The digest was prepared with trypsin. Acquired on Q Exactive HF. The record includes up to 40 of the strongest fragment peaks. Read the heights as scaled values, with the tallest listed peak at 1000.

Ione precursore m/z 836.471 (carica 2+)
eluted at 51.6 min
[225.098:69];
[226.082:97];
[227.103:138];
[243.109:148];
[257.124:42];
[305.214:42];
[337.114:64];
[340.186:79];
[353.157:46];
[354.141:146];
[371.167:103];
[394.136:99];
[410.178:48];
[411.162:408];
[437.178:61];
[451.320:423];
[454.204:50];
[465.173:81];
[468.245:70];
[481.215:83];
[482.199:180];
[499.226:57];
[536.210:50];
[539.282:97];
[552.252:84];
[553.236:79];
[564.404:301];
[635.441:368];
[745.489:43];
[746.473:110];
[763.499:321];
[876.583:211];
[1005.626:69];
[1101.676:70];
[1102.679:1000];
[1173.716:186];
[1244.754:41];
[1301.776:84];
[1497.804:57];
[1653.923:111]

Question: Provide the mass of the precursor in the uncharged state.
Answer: From (m/z − 1.00728) × 2 we get 1670.927 Da.

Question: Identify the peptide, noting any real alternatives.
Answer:
1. QNQGAAPEIQALK(+304.21) (confidence 99%)

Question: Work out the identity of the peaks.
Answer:
y1 451.320
y2 564.404
y3 635.441
y4 763.499
y5 876.583
y6 1005.626
y7 1102.679
y8 1173.716
y9 1244.754
y10 1301.776
b2 243.109
b3 371.167
b5 499.226
y4-H2O 745.489
y4-NH3 746.473
b2-H2O 225.098
b2-NH3 226.082
b3-H2O 353.157
b3-NH3 354.141
b4-H2O 410.178
b4-NH3 411.162
b5-H2O 481.215
b5-NH3 482.199
b6-H2O 552.252
b6-NH3 553.236
int(PE) 227.103
int(QGA) 257.124
int(PEI) 340.186
int(PEIQ) 468.245
int(PEIQA) 539.282
intact tag 305.214

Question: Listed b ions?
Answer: b2, b3 and b5.

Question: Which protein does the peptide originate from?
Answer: Protein Hook homolog 3 (Hook3, A0A8I5ZWS4), residues 622 to 634; the same sequence is also encoded elsewhere (other genes: 1).